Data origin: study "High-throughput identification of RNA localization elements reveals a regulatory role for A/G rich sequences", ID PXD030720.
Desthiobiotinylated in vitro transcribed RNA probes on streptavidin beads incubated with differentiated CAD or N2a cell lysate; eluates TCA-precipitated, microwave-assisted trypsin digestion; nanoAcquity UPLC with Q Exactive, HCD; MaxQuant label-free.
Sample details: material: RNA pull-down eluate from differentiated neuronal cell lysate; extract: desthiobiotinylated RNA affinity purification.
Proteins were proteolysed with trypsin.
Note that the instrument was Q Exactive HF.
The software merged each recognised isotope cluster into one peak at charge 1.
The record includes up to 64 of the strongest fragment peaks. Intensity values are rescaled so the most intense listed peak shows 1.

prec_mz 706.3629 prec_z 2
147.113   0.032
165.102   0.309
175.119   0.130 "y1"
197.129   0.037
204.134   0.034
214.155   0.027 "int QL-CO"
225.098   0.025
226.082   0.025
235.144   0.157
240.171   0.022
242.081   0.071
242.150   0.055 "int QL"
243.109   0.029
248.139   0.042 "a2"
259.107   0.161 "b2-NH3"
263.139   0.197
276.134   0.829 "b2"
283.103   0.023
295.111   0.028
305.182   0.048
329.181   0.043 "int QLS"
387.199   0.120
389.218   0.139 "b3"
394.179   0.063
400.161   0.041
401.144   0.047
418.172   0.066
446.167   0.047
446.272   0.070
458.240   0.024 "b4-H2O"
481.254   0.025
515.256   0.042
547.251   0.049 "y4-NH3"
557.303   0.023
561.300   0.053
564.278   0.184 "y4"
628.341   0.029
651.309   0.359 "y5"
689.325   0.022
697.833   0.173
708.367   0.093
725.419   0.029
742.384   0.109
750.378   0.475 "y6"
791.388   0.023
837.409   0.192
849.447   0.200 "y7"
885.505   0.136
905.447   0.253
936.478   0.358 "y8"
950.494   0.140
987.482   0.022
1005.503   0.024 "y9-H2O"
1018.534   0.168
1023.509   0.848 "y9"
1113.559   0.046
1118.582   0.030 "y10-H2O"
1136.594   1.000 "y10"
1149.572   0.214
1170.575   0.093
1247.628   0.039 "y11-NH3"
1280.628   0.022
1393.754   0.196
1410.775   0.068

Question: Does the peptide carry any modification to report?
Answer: No, nothing to report.

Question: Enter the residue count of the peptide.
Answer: It contains 12 residues.

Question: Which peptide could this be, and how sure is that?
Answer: FQLSSVVSPYER
ID confidence: 99%